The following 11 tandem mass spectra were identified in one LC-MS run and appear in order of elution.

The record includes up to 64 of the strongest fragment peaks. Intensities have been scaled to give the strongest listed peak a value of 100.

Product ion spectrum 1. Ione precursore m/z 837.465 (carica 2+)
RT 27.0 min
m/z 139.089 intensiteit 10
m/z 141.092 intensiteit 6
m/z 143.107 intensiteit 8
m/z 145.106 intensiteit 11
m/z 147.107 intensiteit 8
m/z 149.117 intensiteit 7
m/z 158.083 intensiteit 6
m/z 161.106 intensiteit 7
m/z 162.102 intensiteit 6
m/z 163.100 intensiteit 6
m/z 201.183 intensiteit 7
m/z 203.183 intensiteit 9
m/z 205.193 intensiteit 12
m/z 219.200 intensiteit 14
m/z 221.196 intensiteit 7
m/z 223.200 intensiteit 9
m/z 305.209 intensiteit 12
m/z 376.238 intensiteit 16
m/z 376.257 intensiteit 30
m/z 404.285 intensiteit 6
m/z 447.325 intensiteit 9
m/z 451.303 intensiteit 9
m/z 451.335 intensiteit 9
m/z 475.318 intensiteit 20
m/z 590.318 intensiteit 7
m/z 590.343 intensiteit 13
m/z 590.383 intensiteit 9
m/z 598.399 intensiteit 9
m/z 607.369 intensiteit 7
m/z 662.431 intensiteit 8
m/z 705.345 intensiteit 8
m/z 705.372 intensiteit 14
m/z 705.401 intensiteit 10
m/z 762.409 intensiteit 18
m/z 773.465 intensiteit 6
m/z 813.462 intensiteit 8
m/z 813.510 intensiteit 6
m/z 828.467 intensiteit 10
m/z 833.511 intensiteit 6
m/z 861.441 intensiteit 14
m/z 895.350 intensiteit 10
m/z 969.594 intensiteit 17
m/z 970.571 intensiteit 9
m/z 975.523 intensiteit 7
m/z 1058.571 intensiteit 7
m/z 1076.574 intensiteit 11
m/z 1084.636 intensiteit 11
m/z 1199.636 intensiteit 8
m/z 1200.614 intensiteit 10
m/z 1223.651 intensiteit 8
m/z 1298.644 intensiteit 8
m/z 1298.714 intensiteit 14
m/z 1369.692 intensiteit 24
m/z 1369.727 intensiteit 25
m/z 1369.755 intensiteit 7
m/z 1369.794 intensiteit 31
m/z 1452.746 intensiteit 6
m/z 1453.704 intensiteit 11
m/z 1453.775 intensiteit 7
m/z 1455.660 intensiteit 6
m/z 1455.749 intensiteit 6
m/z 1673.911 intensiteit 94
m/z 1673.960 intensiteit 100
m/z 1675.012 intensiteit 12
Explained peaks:
y2 +FK[iTRAQ8plex]: 598.40
y6: 969.59
y8 +DD: 1199.64
y9 +V: 1298.71
b1 +[iTRAQ8plex]-A: 376.26
b2 +V: 475.32
b3 +D: 590.34
b4 +D: 705.37
b5 +G: 762.41
b7 +VN: 975.52
b8 +T: 1076.57
b9 +F: 1223.65
b8-H2O: 1058.57
a2: 447.33
precursor-H2O 2+: 828.47
precursor: 1673.96
Candidate: [iTRAQ8plex]-AVDDGVNTFK[iTRAQ8plex] (firm)

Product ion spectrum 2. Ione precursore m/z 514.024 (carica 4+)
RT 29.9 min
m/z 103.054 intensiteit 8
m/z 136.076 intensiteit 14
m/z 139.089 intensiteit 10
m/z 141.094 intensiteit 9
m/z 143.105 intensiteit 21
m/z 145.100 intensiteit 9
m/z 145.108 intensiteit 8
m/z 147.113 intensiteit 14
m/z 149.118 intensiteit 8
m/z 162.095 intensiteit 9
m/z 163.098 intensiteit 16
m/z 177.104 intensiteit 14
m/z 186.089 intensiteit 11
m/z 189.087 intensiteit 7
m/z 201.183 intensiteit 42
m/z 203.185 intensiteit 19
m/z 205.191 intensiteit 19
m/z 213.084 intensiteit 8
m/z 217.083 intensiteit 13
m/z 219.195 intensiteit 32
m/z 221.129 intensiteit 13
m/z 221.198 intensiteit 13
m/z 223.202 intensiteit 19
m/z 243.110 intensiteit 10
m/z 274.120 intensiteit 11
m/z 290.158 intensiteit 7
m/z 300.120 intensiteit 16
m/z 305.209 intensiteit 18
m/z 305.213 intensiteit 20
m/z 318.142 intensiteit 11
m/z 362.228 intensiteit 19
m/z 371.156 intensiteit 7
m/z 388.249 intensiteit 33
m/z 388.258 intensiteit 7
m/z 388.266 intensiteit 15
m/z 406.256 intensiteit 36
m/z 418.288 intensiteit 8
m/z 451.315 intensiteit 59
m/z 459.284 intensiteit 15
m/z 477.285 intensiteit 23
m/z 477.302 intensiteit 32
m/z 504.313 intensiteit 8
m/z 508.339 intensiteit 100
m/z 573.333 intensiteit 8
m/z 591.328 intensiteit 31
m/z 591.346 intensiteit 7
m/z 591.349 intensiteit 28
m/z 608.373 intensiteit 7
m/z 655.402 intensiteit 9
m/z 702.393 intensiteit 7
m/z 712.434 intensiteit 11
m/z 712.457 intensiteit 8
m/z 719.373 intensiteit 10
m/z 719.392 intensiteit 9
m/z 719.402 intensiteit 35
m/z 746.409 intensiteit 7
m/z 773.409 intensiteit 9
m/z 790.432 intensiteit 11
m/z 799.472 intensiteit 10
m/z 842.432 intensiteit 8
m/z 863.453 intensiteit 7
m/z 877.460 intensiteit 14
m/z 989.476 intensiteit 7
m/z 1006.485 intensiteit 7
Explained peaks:
y1 +K[iTRAQ8plex]: 451.32
y2 +G: 508.34
y3 +F: 655.40
y4 +G: 712.43
y5 +S: 799.47
b1 +[iTRAQ8plex]-T: 406.26
b2 +A: 477.30
b3 +N: 591.35
b4 +Q: 719.40
b5 +A: 790.43
b6 +S: 877.46
b2-H2O: 459.28
b3-H2O: 573.33
b5-NH3: 773.41
b7-NH3: 989.48
whole tag: 305.21
Candidate: [iTRAQ8plex]-TANQASETFSGFGK[iTRAQ8plex] (firm)

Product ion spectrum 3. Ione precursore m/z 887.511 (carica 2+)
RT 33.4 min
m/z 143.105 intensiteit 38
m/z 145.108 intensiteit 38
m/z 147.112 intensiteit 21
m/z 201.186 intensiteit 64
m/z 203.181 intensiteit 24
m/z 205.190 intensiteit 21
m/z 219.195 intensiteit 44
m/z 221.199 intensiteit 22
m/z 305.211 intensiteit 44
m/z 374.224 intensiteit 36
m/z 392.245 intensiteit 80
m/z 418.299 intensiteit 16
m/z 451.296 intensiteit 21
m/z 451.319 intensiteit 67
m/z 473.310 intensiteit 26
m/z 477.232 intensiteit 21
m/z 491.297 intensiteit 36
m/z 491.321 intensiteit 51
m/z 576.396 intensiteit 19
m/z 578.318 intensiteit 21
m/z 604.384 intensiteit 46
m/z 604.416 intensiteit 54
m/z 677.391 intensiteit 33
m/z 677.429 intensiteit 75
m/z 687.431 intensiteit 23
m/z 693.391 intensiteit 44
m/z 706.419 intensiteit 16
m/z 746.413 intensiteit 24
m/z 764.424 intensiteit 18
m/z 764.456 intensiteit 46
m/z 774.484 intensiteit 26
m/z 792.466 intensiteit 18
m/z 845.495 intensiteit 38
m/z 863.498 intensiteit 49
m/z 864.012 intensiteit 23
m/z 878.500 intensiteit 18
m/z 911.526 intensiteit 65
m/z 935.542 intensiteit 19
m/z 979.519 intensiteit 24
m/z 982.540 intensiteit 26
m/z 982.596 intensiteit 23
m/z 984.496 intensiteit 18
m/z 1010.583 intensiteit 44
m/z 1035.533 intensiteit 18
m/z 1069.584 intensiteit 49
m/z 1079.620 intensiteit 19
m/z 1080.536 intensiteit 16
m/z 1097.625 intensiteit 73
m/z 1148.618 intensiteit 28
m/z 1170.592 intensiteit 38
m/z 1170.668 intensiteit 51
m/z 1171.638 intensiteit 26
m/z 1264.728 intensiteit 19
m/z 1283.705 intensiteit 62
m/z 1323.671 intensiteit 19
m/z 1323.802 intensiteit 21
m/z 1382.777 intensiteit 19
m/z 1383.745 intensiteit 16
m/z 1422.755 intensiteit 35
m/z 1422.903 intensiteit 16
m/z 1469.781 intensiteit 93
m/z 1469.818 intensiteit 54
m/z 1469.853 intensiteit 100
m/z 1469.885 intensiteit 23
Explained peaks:
y1 +K[iTRAQ8plex]: 451.32
y4 +SPE: 764.46
y5 +F: 911.53
y6 +A: 982.54
y7 +S: 1069.58
y9 +LT: 1283.71
y10 +V: 1382.78
b1 +[iTRAQ8plex]-S: 392.25
b2 +V: 491.32
b5 +LTS: 792.47
b6 +A: 863.50
b7 +F: 1010.58
b8 +S: 1097.63
b2-H2O: 473.31
b4-H2O: 687.43
b6-H2O: 845.50
b8-H2O: 1079.62
a3: 576.40
precursor-H2O 2+: 878.50
whole tag: 305.21
Candidate: [iTRAQ8plex]-SVLTSAFSPEK[iTRAQ8plex] (firm)

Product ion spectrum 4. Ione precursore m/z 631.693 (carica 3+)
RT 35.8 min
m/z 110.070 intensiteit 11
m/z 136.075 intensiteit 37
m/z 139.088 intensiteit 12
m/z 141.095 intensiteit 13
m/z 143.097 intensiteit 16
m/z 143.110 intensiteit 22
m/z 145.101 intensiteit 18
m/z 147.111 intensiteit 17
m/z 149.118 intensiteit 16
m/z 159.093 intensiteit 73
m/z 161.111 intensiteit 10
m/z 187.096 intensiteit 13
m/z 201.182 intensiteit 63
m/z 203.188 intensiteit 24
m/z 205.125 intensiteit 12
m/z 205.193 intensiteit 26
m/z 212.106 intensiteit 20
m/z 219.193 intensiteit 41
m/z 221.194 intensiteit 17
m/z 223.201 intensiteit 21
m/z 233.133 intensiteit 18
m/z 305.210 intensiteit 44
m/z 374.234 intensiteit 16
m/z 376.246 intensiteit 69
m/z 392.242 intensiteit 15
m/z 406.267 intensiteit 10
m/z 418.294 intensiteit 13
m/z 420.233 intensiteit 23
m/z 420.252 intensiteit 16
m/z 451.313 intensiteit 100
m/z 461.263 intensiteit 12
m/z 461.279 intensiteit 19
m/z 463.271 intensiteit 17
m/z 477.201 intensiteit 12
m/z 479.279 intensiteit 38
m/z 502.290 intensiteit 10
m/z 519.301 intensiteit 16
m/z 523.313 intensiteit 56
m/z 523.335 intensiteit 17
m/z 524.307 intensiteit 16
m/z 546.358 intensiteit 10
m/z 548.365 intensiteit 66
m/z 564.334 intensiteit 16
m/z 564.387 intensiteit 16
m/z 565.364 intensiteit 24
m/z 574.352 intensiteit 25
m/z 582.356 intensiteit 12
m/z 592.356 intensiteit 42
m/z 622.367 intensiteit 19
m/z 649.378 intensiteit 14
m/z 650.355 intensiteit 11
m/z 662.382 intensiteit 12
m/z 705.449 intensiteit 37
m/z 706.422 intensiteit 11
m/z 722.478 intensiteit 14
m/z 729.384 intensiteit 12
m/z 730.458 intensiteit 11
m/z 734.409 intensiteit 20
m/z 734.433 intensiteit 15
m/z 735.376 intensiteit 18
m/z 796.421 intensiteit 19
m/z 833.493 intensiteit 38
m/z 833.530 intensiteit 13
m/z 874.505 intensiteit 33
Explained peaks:
y1 +K[iTRAQ8plex]: 451.31
y2 +P: 548.37
y5 +PDN: 874.51
b1 +[iTRAQ8plex]-S: 392.24
b2 +S: 479.28
b3 +I: 592.36
b4 +L: 705.45
b5 +Q: 833.49
b2-H2O: 461.26
b3-H2O: 574.35
imm W: 159.09
whole tag: 305.21
Candidate: [iTRAQ8plex]-SSILQWPDNPK[iTRAQ8plex] (firm)

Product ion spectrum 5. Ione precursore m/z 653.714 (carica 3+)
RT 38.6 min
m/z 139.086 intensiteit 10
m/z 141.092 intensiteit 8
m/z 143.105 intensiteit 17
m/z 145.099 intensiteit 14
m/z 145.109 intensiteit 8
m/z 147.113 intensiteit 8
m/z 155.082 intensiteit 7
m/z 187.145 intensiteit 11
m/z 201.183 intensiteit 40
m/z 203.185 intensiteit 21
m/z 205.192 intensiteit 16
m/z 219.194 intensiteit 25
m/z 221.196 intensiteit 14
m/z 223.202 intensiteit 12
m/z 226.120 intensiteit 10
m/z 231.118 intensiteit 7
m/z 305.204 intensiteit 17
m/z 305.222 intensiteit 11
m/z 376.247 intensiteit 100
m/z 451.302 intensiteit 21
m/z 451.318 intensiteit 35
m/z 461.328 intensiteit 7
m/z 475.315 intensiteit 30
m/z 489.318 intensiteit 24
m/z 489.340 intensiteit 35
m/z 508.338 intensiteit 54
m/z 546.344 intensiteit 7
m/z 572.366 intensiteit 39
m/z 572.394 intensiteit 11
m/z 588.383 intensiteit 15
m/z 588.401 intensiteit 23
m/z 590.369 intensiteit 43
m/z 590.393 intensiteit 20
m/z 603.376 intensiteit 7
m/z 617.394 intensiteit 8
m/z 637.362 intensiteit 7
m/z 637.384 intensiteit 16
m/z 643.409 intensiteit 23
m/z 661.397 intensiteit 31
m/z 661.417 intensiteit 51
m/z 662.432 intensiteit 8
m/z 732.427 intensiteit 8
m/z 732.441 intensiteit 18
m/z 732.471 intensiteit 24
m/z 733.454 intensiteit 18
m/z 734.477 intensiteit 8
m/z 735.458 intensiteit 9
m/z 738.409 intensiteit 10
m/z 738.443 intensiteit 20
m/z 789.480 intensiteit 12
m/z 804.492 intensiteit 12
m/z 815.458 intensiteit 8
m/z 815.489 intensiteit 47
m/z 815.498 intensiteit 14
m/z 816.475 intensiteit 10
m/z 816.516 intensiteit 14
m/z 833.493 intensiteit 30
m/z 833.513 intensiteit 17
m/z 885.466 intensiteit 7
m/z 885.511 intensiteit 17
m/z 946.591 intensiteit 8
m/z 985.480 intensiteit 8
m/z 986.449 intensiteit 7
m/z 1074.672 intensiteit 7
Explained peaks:
y1 +K[iTRAQ8plex]: 451.32
y2 +G: 508.34
y3 +E: 637.38
y4 +T: 738.44
y5 +F: 885.51
b1 +[iTRAQ8plex]-A: 376.25
b2 +I: 489.34
b3 +T: 590.39
b4 +A: 661.42
b6 +AT: 833.51
b7 +L: 946.59
b3-H2O: 572.37
b4-H2O: 643.41
b6-H2O: 815.49
Candidate: [iTRAQ8plex]-AITAATLQFTEGK[iTRAQ8plex] (firm)

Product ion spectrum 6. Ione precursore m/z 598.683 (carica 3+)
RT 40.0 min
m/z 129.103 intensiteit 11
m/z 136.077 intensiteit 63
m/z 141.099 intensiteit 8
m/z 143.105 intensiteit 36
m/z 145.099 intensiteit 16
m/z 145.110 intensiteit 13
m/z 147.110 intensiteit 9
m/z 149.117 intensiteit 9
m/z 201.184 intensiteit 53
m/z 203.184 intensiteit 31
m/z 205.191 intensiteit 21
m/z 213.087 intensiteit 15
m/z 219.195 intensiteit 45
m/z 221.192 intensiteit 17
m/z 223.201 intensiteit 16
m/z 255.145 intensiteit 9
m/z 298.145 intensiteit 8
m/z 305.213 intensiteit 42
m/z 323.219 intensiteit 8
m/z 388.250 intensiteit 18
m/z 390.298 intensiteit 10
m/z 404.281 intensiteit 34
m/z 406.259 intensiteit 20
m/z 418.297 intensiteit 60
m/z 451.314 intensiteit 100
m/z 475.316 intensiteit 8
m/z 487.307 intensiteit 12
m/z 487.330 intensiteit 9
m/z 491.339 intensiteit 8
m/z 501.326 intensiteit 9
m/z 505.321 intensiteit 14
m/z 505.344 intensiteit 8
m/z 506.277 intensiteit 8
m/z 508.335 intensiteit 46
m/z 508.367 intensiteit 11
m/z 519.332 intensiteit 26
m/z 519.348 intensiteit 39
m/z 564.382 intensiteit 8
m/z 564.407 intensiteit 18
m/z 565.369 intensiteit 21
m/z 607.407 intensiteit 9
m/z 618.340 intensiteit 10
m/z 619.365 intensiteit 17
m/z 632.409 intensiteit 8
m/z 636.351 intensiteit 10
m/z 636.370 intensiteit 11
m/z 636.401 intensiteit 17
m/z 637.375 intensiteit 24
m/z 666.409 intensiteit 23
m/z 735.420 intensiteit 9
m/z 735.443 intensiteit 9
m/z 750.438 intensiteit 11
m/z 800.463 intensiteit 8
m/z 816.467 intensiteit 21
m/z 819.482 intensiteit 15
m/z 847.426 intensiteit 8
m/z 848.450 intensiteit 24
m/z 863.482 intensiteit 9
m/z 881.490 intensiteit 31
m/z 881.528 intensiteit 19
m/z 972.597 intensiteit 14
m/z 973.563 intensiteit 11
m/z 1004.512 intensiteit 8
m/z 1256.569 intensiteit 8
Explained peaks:
y1 +K[iTRAQ8plex]: 451.31
y2 +G: 508.34
y3 +E: 637.38
b1 +[iTRAQ8plex]-T: 406.26
b2 +L: 519.35
b3 +F: 666.41
b5 +SQ: 881.49
y3-H2O: 619.37
b2-H2O: 501.33
b4-H2O: 735.42
b5-H2O: 863.48
a2: 491.34
imm Y: 136.08
whole tag: 305.21
Candidate: [iTRAQ8plex]-TLFSQLYEGK[iTRAQ8plex] (good)

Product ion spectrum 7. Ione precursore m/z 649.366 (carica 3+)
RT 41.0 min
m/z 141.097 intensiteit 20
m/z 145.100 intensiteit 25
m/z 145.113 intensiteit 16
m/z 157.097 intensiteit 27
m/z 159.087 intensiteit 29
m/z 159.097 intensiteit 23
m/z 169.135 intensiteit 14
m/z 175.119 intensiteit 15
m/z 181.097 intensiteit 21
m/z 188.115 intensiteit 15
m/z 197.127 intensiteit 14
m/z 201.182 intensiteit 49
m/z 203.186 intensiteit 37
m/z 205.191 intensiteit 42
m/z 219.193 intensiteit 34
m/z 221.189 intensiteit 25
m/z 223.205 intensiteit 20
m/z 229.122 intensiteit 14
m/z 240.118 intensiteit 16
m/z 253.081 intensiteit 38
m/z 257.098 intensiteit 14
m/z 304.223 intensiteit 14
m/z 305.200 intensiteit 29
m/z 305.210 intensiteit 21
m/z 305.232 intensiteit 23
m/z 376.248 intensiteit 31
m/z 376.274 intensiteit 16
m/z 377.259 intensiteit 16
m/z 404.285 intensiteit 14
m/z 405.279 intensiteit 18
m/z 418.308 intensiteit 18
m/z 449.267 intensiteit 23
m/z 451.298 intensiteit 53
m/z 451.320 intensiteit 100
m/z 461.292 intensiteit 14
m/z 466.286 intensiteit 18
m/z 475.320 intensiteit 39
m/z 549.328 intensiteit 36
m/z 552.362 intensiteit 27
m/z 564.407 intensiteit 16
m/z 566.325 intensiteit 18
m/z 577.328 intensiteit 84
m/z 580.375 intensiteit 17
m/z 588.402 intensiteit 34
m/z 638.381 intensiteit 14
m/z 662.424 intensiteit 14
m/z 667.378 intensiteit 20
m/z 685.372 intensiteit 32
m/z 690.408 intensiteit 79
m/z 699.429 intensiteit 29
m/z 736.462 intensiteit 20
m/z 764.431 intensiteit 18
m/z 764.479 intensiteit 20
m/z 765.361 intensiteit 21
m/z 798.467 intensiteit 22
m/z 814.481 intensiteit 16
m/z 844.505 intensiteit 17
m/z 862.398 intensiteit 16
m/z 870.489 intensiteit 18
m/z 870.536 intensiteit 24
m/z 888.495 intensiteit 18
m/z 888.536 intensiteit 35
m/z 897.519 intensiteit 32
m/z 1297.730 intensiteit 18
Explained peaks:
y1 +K[iTRAQ8plex]: 451.32
y2 +T: 552.36
y3 +F: 699.43
b2 +[iTRAQ8plex]-GS: 449.27
b3 +Q: 577.33
b4 +L: 690.41
b6 +PT: 888.50
b6-H2O: 870.49
a3: 549.33
whole tag: 305.21
Candidate: [iTRAQ8plex]-GSQLPTIMDFTK[iTRAQ8plex] (firm)

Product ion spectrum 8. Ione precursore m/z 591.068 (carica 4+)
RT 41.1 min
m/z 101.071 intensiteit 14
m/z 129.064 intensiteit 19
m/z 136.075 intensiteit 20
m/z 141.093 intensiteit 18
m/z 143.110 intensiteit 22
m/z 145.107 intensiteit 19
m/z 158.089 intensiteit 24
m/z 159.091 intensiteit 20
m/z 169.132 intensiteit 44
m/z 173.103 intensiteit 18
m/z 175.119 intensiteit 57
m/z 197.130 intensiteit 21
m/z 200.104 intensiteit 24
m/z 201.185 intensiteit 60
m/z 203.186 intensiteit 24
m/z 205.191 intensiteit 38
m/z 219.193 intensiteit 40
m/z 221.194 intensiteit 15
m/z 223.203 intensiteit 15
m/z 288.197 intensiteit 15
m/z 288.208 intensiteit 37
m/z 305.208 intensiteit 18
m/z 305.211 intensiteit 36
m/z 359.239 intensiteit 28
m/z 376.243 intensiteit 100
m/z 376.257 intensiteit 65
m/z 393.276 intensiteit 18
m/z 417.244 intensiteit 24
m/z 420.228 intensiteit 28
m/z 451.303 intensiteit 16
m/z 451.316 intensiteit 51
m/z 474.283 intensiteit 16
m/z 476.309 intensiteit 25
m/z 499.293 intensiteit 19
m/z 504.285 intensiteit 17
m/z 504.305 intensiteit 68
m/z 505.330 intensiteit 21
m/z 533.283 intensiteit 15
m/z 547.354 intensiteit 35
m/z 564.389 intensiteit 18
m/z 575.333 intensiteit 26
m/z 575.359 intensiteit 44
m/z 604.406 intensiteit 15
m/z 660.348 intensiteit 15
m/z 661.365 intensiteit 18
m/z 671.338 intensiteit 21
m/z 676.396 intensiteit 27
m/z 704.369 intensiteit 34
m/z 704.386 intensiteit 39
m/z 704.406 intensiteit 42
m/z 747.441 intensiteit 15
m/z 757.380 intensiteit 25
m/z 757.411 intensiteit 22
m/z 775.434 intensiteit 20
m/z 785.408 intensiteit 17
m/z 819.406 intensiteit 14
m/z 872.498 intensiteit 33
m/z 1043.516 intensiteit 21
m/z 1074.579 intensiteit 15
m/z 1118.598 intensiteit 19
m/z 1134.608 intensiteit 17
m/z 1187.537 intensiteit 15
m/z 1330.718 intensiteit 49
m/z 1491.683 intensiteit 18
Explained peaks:
y1 +R: 175.12
y2 +L: 288.21
y3 +E: 417.24
y7: 872.50
y9 +FD: 1134.61
y11 +PV: 1330.72
b1 +[iTRAQ8plex]-A: 376.24
b2 +Q: 504.31
b4 +AE: 704.39
b5 +A: 775.43
y1-NH3: 158.09
y5-NH3: 671.34
y13-NH3 2+: 785.41
b5-H2O: 757.41
a2: 476.31
a3: 547.35
a4: 676.40
imm Q: 101.07
whole tag: 305.21
Candidate: [iTRAQ8plex]-AQAEAQQPVFDALRDELR (firm)

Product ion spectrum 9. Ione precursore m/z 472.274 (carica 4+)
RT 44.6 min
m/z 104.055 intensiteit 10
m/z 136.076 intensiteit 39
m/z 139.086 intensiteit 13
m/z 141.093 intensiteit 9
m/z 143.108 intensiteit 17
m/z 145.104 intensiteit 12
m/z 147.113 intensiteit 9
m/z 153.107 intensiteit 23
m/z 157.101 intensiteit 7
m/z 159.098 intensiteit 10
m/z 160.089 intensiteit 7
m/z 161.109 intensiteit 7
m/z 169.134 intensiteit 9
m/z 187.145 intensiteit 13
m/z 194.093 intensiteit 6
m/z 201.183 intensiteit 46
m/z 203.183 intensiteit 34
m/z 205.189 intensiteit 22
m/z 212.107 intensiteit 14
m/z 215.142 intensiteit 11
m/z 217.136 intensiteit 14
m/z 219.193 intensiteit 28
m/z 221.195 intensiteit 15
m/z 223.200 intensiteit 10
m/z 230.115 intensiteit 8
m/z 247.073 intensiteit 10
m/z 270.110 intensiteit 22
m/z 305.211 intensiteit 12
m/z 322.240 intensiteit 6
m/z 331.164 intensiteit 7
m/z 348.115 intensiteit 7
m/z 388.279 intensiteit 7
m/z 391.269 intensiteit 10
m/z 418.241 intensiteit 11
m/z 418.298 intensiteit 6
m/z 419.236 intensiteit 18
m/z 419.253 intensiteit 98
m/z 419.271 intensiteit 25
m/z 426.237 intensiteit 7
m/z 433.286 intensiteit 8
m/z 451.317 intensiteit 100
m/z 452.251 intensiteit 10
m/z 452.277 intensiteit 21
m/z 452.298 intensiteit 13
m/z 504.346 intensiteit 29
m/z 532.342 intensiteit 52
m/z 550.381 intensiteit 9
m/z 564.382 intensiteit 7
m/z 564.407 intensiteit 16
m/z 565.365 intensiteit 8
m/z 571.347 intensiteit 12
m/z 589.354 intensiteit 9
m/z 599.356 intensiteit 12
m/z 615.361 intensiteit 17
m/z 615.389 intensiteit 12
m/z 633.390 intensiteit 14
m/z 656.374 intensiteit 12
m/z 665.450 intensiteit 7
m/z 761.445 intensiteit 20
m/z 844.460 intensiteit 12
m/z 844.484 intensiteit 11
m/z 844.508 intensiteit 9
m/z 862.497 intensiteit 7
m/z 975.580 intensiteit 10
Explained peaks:
y1 +K[iTRAQ8plex]: 451.32
y2 +L: 564.41
y3 +T: 665.45
b1 +[iTRAQ8plex]-N: 419.25
b2 +I: 532.34
b3 +T: 633.39
b4 +Q: 761.45
b5 +T: 862.50
b6 +L: 975.58
b5-H2O: 844.48
a2: 504.35
int. TQT: 331.16
imm M: 104.06
whole tag: 305.21
Candidate: [iTRAQ8plex]-NITQTLMDTLK[iTRAQ8plex] (firm)

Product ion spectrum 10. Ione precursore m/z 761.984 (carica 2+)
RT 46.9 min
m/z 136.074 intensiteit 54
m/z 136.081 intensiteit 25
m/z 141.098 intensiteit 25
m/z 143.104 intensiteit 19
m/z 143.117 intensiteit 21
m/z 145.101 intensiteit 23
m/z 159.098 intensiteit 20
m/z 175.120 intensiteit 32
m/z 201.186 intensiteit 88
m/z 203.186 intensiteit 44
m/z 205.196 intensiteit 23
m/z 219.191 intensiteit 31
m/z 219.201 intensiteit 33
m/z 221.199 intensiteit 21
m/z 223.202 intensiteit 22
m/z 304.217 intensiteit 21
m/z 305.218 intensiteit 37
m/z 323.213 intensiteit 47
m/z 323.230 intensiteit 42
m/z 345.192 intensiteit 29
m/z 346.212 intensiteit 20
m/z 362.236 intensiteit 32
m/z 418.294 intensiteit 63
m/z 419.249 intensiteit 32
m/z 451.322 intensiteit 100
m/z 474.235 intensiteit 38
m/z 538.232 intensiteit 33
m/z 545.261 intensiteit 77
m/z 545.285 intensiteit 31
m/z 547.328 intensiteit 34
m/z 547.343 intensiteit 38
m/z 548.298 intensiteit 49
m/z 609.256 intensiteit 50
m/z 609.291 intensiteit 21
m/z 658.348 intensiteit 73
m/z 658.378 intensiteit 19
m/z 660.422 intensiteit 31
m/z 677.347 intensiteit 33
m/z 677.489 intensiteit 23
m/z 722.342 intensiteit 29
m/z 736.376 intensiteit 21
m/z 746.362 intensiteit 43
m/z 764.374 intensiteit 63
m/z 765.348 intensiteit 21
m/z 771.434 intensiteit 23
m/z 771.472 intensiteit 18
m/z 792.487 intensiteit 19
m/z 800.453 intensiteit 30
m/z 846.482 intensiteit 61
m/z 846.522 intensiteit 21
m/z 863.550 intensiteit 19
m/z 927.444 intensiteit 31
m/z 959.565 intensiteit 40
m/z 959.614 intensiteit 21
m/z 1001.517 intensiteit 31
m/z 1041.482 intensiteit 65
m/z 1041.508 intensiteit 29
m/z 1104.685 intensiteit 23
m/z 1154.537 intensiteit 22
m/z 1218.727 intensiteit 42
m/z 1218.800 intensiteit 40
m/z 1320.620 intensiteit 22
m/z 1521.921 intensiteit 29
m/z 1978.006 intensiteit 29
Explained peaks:
y1 +K[iTRAQ8plex]: 451.32
y3 +LL: 677.49
y5 +AD: 863.55
b1 +[iTRAQ8plex]-L: 418.29
b2 +E: 547.34
b3 +L: 660.42
b5 +AD: 846.48
b6 +L: 959.57
y5-NH3: 846.52
y6-NH3: 959.61
Candidate: [iTRAQ8plex]-LELADLLK[iTRAQ8plex] (firm)

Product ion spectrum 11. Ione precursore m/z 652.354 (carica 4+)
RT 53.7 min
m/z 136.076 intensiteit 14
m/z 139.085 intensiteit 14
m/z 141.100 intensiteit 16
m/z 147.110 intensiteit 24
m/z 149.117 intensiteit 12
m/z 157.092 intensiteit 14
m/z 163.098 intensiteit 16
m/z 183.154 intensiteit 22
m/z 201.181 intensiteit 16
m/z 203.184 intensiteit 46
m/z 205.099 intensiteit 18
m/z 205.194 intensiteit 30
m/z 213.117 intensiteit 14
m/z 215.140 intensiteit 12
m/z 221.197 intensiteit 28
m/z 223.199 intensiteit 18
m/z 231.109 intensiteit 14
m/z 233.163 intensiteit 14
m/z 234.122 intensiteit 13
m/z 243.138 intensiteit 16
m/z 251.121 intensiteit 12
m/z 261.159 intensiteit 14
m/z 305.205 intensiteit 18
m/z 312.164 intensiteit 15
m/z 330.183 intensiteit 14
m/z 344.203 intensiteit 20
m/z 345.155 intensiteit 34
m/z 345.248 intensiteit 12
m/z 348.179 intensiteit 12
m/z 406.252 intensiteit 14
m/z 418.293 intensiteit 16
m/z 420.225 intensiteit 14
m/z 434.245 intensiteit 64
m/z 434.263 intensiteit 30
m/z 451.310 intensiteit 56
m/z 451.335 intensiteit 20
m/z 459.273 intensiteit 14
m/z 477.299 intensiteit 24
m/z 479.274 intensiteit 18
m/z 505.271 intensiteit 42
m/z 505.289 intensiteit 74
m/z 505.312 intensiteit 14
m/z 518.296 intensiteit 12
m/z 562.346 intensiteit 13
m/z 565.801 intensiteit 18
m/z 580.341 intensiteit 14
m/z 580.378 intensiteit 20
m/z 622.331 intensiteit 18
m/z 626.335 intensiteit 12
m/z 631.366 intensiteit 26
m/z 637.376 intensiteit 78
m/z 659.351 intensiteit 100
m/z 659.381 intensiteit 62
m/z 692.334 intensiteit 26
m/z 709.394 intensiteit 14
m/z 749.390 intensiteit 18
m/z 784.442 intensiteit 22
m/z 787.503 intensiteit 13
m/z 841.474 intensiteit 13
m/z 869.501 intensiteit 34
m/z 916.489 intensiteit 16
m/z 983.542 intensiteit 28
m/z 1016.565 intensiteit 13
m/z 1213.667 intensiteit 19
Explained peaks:
y1 +K[iTRAQ8plex]: 451.31
y3 +GE: 637.38
y4 +F: 784.44
b1 +[iTRAQ8plex]-E: 434.26
b2 +A: 505.29
b4 +PG: 659.35
b6 +PI: 869.50
b7 +N: 983.54
y2-H2O: 562.35
b9-H2O: 1213.67
a1: 406.25
a2: 477.30
a4: 631.37
Candidate: [iTRAQ8plex]-EAPGPINFTVFLTMFGEK[iTRAQ8plex] (good)

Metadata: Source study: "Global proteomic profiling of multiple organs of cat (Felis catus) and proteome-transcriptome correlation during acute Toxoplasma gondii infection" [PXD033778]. Sample source (organism): Felis catus. The peptides result from digestion with trypsin. Instrument = TripleTOF 5600.